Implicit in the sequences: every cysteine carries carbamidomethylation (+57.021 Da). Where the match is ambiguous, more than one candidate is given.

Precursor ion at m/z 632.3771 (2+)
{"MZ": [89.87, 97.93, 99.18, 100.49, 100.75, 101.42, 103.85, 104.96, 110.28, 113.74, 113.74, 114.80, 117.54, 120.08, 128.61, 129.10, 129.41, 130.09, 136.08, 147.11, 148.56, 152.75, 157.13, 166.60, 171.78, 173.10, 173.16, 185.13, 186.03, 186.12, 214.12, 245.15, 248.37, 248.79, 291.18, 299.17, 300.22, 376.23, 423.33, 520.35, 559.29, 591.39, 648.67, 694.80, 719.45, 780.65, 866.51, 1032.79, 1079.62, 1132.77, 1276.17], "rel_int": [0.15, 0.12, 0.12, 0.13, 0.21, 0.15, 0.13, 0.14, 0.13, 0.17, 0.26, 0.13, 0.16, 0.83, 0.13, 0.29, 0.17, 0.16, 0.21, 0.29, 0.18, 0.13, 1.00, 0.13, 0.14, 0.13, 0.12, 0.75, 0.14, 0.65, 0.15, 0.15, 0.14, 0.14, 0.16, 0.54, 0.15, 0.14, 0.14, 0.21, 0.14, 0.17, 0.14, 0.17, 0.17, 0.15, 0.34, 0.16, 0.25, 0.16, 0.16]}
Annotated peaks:
y1 +K 147.11
y4 +FLL 520.35
y5 +A 591.39
y6 +Q 719.45
y7 +F 866.51
y9 +NV 1079.62
b2 +IA 185.13
b3 +N 299.17
y1-18 129.10
y1-17 130.09
a2 157.13
int. NV-28 186.12
int. NV 214.12
Imm-F 120.08
Candidates:
- IANVFQAFLLK (near certain)
Elemental formula: C62H98N14O14
Mass error: +0.8 ppm
Backbone bonds with an ion: 7 of 10
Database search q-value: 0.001
Neutral mass: 1262.740 Da

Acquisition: The proteins were cleaved with trypsin. The instrument in this experiment was Q Exactive.